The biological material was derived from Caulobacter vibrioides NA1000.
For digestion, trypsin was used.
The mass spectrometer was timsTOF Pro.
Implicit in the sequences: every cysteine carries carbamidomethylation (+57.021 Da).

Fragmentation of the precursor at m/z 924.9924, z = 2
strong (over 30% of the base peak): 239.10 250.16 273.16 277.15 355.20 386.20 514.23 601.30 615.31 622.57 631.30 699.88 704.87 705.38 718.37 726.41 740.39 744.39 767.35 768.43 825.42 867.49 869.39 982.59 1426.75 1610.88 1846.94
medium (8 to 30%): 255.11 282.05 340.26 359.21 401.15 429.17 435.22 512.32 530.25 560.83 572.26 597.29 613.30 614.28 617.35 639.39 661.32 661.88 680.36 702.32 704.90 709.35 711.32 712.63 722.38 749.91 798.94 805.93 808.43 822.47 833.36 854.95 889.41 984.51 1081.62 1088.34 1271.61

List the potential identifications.
LLIQNGEVITGSNSALYG (0.99)

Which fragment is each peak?
867.49 b8 | 768.43 b7 | 1610.88 b16 | 1426.75 b14 | 869.39 y9 | 386.20 int(NSAL) | 239.10 y2 | 1081.62 b10 | 711.32 y7 | 435.22 int(SALY) | 639.39 b6 | 340.26 b3

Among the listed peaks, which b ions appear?
b3, b6, b7, b8, b10, b14 and b16.

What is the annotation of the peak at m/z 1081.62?
For m/z 1081.62, the assignment is b10: the first 10 residues (LLIQNGEVIT), charge 1+.

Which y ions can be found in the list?
y2, y7 and y9.

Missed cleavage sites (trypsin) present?
No, none.